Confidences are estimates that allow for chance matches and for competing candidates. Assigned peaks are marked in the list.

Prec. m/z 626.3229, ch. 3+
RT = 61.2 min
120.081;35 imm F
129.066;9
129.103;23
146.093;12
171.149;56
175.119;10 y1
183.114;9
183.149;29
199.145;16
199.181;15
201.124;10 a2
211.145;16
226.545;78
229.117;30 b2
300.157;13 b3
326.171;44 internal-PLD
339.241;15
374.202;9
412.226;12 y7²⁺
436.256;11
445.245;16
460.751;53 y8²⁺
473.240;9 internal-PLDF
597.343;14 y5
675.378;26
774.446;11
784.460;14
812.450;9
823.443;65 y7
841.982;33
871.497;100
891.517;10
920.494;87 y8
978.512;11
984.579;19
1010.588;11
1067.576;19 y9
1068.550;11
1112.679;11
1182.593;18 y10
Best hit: LDAGQPLDFPPETAHIR, 0.99
Modified residues: none | Elemental formula: C84H129N23O26 | Bonds covered: 8 of 16 | Neutral mass: 1875.947 Da

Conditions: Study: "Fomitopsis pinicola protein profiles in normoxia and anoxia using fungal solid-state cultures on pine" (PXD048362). Sample species: Fomitopsis pinicola. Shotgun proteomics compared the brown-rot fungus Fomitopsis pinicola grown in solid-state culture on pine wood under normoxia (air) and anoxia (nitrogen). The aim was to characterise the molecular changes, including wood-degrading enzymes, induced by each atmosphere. Cleavage enzyme: trypsin. Instrument | Orbitrap Exploris 480.